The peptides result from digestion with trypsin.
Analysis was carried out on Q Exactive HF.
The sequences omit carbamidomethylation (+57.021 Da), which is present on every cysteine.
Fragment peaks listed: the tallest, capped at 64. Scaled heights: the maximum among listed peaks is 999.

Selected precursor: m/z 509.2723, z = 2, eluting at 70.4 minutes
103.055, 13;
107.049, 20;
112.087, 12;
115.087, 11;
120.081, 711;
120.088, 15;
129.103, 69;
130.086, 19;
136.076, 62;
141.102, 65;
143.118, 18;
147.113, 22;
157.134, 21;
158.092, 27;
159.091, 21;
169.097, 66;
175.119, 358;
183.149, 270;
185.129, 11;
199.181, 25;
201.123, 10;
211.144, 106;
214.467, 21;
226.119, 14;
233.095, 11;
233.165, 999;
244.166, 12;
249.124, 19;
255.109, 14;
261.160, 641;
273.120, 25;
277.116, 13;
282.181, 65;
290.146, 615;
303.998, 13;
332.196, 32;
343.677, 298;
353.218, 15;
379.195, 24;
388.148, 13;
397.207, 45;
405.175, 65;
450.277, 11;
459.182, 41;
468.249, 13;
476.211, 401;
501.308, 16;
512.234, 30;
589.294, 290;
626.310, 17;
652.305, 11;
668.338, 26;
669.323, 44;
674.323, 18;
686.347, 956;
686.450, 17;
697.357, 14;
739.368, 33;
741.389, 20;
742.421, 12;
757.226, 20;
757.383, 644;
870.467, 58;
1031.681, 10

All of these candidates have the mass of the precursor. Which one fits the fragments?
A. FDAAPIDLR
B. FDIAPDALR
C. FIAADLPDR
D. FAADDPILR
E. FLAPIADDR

It is E, FLAPIADDR. Looking at matched b and y ions, we get 3 for A, 2 for B, 9 for C, 4 for D and 12 for E.

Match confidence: secure, 99%
Peak labels: 233.165 = a2; 686.347 = y6; 120.081 = imm(F); 757.383 = y7; 261.160 = b2; 290.146 = y2; 476.211 = y4; 175.119 = y1; 343.677 = y6^2; 589.294 = y5; 183.149 = int PI-CO; 211.144 = int PI; 169.097 = int AP; 282.181 = int LAP; 405.175 = y3; 141.102 = int AP-CO; 870.467 = y8; 397.207 = int PIAD; 669.323 = y6-NH3; 459.182 = y4-NH3; 739.368 = y7-H2O; 332.196 = b3; 512.234 = int PIADD; 158.092 = y1-NH3; 668.338 = y6-H2O; 273.120 = y2-NH3; 379.195 = y7^2; 157.134 = int LA-CO; 353.218 = int APIA; 388.148 = y3-NH3; 112.087 = imm(R-NH3); 185.129 = int LA